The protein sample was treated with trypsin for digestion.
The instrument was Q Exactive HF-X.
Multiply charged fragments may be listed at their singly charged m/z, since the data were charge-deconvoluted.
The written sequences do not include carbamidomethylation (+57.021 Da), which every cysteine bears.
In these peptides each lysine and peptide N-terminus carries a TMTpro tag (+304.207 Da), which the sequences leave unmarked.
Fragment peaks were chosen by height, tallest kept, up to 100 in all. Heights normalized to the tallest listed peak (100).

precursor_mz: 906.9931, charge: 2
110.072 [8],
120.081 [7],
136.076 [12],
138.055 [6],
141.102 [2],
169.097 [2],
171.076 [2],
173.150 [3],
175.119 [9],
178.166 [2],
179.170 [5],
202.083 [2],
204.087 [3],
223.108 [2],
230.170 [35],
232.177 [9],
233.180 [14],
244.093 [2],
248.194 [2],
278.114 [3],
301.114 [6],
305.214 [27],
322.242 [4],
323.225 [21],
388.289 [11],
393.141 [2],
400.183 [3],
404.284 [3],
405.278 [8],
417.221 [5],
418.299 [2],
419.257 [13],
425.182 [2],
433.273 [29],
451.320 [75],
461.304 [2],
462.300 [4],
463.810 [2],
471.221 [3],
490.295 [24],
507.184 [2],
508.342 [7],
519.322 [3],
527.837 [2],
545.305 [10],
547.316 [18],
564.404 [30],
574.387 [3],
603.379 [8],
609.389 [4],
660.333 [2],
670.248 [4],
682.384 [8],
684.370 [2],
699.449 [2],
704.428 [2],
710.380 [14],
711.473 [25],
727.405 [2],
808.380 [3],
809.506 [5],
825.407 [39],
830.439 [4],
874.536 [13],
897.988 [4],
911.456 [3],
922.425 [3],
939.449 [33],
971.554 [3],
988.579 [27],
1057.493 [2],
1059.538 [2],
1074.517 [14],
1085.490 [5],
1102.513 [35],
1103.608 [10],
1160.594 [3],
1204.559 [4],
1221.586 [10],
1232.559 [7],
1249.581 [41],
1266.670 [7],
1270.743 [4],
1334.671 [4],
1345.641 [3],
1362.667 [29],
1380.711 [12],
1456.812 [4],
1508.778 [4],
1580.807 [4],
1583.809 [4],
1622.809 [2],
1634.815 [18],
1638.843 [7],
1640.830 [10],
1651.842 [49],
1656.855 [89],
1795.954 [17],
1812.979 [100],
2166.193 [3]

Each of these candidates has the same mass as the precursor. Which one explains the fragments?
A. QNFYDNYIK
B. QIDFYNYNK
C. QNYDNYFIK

QNYDNYFIK, listed as C. Matched b and y ions stand at 8 for A, 4 for B and 16 for C.

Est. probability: 0.99
Annotated peaks:
mz,ion
451.320,y1
564.404,y2
711.473,y3
874.536,y4
988.579,y5
1103.608,y6
1266.670,y7
1380.711,y8
433.273,b1
547.316,b2
710.380,b3
825.407,b4
939.449,b5
1102.513,b6
1249.581,b7
1362.667,b8
971.554,y5-NH3
808.380,b4-NH3
922.425,b5-NH3
1085.490,b6-NH3
1232.559,b7-NH3
1345.641,b8-NH3
405.278,a1
519.322,a2
682.384,a3
911.456,a5
1074.517,a6
1221.586,a7
1334.671,a8
897.988,parent-H2O++
1812.979,parent
278.114,internal-NY
393.141,internal-NYD
425.182,internal-NYF
507.184,internal-NYDN
120.081,immonium F
136.076,immonium Y
305.214,cleaved tag